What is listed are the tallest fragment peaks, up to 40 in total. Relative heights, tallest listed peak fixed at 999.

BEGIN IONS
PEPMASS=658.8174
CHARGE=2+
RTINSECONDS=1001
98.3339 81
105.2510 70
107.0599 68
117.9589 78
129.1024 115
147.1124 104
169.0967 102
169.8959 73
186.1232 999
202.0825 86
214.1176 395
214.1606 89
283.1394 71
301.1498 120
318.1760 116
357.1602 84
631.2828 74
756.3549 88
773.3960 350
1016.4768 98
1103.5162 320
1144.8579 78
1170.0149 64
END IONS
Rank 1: NVSNEPMQVNGK
Posterior probability: 0.90
Modifications: none
Molecular formula: C53H89N17O20S
Theoretical neutral mass: 1315.6190 Da
Precursor mass error: +0.9 ppm
Matched intensity: 77%
Source protein: Glucose-6-phosphate isomerase (ASPBRDRAFT_43188, A0A1L9UJF7)
Residues: 110-121
Precursor neutral mass: 1315.620 Da
Order not fixed by the main ion series: N1-V2, N4-E5, P6-V9, N10-G11
Peak annotations: 147.1124 y1, 318.1760 y3, 773.3960 y7, 1016.4768 y9, 1103.5162 y10, 214.1176 b2, 301.1498 b3, 129.1024 y1-H2O, 283.1394 b3-H2O, 186.1232 a2, 202.0825 SN internal, 357.1602 PMQ internal

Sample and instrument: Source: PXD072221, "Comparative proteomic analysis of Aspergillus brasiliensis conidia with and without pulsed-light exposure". Organism of origin: Aspergillus brasiliensis CBS 101740. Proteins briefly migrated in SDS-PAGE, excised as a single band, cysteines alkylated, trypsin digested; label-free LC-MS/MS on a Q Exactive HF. Sample details: strain: CBS 101740; material: conidia; treatment: pulsed light; dose: 1.24 J/cm2. Protease used: trypsin. MS/MS acquired on Q Exactive HF.